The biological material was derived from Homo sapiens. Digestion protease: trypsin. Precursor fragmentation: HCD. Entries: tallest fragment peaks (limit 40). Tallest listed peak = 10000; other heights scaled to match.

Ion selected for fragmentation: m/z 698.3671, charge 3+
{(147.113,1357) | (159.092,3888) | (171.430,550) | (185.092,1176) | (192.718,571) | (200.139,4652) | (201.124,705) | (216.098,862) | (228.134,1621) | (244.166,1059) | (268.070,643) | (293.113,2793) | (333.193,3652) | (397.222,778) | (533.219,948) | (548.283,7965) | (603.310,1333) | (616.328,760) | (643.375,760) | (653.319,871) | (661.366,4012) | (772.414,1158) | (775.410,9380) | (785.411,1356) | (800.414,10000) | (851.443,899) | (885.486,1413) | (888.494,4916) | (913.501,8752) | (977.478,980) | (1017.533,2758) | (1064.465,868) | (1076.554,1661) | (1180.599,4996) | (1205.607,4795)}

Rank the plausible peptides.
- KLSLENDIYEINLSQWK: 0.99

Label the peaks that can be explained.
800.414 -> b7+; 775.410 -> y6+; 913.501 -> b8+; 548.283 -> y4+; 1180.599 -> y9+; 888.494 -> y7+; 1205.607 -> b10+; 200.139 -> IN-CO internal; 661.366 -> y5+; 159.092 -> W immonium; 333.193 -> y2+; 293.113 -> YE internal; 1017.533 -> y8+; 1076.554 -> b9+; 228.134 -> IN internal; 147.113 -> y1+; 603.310 -> b10++; 216.098 -> SQ internal; 201.124 -> LS internal

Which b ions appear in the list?
b7, b8, b9 and b10.

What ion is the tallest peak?
The m/z 800.414 peak is b7+, meaning the first 7 residues (KLSLEND), charge 1+.

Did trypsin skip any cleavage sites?
1, C-terminal to K1.

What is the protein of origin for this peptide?
Zinc finger protein 82 homolog (ZFP82, Q8N141), residues 86 to 102.